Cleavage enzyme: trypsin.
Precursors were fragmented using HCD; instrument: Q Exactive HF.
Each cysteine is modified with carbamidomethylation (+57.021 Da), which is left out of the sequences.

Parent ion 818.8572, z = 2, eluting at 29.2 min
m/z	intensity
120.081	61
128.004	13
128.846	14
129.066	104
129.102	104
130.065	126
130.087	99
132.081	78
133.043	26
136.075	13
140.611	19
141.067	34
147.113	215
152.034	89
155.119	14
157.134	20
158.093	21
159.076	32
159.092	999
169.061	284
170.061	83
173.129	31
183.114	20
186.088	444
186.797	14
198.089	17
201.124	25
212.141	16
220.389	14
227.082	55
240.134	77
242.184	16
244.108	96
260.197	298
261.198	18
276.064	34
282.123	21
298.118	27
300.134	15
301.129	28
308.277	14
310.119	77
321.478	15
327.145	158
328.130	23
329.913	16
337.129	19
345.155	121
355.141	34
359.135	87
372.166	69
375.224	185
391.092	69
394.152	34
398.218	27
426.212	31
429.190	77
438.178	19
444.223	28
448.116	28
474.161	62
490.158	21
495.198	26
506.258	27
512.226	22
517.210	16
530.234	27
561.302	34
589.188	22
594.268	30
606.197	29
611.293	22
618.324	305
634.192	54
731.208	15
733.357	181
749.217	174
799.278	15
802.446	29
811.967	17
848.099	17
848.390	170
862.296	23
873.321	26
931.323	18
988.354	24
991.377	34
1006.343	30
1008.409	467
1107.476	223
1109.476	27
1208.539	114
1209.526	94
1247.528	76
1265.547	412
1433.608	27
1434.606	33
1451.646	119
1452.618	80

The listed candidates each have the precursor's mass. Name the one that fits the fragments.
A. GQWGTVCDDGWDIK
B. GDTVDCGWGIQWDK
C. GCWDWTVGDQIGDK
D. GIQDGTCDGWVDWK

A
Tally of matched b and y ions: 14 for A, 1 for B, 1 for C and 2 for D.

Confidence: near certain, 99%
Matched peaks:
159.092  immonium W
1008.409  y(8)+
186.088  b(2)+
1265.547  y(11)+
618.324  y(5)+
260.197  y(2)+
169.061  b(2)-NH3+
1107.476  y(9)+
147.113  y(1)+
375.224  y(3)+
733.357  y(6)+
327.145  internal-WGT-H2O
345.155  internal-WGT
1208.539  y(10)+
129.102  y(1)-H2O+
130.087  y(1)-NH3+
244.108  internal-WG
359.135  internal-DGW
429.190  b(4)+
1247.528  y(11)-H2O+
372.166  b(3)+
391.092  internal-CDD
474.161  internal-DDGW
991.377  y(8)-NH3+
141.067  internal-GT-H2O
276.064  internal-CD
355.141  b(3)-NH3+
561.302  y(4)+
1434.606  y(12)-NH3+
159.076  internal-GT
173.129  internal-TV-CO
448.116  internal-CDDG
444.223  internal-WGTV
1433.608  y(12)-H2O+
530.234  b(5)+
133.043  immonium C(cam)
201.124  internal-TV
611.293  b(6)-H2O+
512.226  b(5)-H2O+
490.158  internal-VCDD
158.093  a(2)+
183.114  internal-TV-H2O
242.184  y(2)-H2O+